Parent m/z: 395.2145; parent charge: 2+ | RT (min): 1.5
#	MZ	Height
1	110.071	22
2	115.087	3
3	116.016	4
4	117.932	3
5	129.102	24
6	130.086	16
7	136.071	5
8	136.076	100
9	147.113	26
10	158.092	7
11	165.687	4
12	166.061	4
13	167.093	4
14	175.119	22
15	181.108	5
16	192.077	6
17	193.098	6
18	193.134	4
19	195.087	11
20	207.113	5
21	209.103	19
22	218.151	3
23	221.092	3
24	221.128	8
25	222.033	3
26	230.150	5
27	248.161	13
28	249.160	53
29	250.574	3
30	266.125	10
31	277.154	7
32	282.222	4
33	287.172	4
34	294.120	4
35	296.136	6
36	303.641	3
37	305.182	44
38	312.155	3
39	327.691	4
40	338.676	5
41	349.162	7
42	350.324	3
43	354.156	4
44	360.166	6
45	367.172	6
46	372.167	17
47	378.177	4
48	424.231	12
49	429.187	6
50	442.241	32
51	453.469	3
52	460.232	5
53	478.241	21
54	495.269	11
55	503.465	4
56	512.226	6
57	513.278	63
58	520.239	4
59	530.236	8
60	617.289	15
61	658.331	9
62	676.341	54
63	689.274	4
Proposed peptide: LYAHGTK (high, 99%)
Modifications: none; Theoretical neutral mass: 788.4181 Da; Explained intensity: 74%; Cleavages seen: 6 of 6; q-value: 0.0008; Measured neutral mass: 788.414 Da
Identified fragments: 110.07 is immonium H; 129.10 is y1-H2O; 130.09 is y1-NH3; 136.08 is immonium Y; 147.11 is y1; 167.09 is internal HG-CO; 181.11 is internal AH-CO; 195.09 is internal HG; 209.10 is internal AH; 230.15 is y2-H2O; 248.16 is y2; 249.16 is a2; 266.13 is internal AHG; 277.15 is b2; 287.17 is y3-H2O; 296.14 is internal HGT; 305.18 is y3; 338.68 is y6(2+); 367.17 is internal AHGT; 372.17 is internal YAH; 424.23 is y4-H2O; 429.19 is internal YAHG; 442.24 is y4; 495.27 is y5-H2O; 513.28 is y5; 658.33 is y6-H2O; 676.34 is y6

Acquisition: The enzyme used for digestion was trypsin. What were the spectra measured on? Q Exactive.